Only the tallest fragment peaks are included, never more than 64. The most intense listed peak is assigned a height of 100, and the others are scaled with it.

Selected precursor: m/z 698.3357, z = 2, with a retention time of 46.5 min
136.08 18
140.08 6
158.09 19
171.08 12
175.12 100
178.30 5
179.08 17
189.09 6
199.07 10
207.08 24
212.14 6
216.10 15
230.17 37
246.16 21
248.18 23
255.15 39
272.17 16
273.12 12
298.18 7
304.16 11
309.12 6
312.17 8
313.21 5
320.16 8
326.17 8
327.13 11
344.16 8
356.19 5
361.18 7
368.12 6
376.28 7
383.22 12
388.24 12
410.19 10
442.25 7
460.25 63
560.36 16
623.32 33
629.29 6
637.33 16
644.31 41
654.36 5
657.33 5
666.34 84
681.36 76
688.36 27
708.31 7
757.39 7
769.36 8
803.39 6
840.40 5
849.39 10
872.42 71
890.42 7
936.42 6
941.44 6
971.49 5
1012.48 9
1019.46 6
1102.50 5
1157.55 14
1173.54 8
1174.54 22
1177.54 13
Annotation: y1 +R (175.12), y3 +AD (361.18), y4 +V (460.25), y6 +LD (688.36), y7 +D (803.39), y8 +S (890.42), y9 +E (1019.46), b4 (708.31), b6 +LD (936.42), y1-NH3 (158.09), y2-NH3 (273.12), y3-NH3 (344.16), y8-H2O (872.42), b2-CH4SO (442.25), b4-CH4SO (644.31), b5-CH4SO (757.39), b7-CH4SO (971.49), b9-CH4SO (1157.55), parent-CH4SO^2 (666.34), tag ion (230.17)
Top candidate: [+229.1629]-M[+15.9949]ESDLDVADR (confidence 0.99)
Chemical formula: C53[13C]4H95N14[15N]O23S | Share of listed intensity explained: 48% | Bond coverage: 7 of 9 | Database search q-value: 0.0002 | Protein: Synaptosomal-associated protein 47 (Snap47, Q8R570) | Protein positions: 157-166 | Measured neutral mass: 1394.657 Da | Stretches of unproven order: L5-D6, A8-D9

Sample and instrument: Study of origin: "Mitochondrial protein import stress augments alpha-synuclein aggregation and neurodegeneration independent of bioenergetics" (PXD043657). The sample comes from Mus musculus. Digestion protease: trypsin. Analysis was carried out on Orbitrap Fusion Lumos.